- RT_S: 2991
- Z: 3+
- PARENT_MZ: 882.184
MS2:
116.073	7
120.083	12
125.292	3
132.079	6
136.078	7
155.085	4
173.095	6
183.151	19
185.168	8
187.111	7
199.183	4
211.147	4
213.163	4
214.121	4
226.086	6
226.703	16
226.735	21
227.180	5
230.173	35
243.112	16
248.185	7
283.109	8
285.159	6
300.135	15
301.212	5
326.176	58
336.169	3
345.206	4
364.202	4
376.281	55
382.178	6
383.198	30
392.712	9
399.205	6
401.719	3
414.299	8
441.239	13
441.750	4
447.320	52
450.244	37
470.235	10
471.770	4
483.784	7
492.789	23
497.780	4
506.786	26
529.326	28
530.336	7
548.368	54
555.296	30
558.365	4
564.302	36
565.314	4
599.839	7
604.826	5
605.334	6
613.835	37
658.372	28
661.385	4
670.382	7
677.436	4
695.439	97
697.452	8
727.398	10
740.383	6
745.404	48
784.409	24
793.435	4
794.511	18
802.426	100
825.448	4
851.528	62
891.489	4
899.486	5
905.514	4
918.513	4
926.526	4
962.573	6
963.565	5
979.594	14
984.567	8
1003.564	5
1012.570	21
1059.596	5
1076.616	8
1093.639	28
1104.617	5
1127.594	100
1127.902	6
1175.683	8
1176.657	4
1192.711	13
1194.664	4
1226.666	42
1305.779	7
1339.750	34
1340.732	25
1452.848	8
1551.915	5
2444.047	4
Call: (+229.16)-AIDESGPIDVLIVNQGVFTAK(+229.16)
Reliability: 99%
Could also be: none
PTMs: a TMT 6/10/11-plex tag on the N-terminus and a TMT 6/10/11-plex tag on K21
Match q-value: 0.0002
Precursor neutral mass: 2643.530 Da
Order taken from the database: none
Peak assignments:
120.083,Imm-F
155.085,GP internal
173.095,TA internal
183.151,PI-CO internal
185.168,VL-CO internal
199.183,LI-CO internal
211.147,PI internal
213.163,VL internal
214.121,VN internal
227.180,LI internal
230.173,tag ion
243.112,NQ internal
285.159,QGV internal
300.135,NQG internal
301.212,b1
326.176,PID internal
376.281,y1
383.198,GPID internal
399.205,VNQG internal
414.299,b2
447.320,y2
529.326,b3
530.336,b3 13C
548.368,y3
658.372,b4
677.436,y4-H2O
695.439,y4
727.398,b5-H2O
745.404,b5
784.409,b6-H2O
794.511,y5
802.426,b6
851.528,y6
899.486,b7
962.573,y7-NH3
963.565,y7-NH3 13C
979.594,y7
984.567,a8
1012.570,b8
1076.616,y8-NH3
1093.639,y8
1127.594,b9
1175.683,y9-NH3
1192.711,y9
1226.666,b10
1339.750,b11
1340.732,b11 13C
1452.848,b12
1551.915,b13

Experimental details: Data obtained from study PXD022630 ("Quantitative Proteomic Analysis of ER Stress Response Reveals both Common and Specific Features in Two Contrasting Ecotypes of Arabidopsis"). The material is from Arabidopsis thaliana. Protease for the digest: trypsin. MS instrument: Q Exactive | fragmentation: HCD.